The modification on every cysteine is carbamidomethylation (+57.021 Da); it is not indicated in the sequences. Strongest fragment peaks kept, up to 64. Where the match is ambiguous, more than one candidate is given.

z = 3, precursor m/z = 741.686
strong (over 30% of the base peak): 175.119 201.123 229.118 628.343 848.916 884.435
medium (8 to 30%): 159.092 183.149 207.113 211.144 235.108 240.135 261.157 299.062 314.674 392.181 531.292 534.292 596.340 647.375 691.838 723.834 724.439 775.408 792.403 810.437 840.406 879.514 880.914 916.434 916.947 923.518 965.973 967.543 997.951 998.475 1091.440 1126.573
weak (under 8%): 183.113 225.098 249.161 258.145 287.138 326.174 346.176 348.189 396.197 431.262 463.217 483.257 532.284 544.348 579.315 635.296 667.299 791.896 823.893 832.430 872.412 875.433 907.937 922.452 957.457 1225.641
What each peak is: no ion series assigned
Hits: none found

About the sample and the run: The origin of the sample is Dreissena polymorpha. The proteins were cleaved with trypsin. The experiment used Q Exactive HF as its mass spectrometer.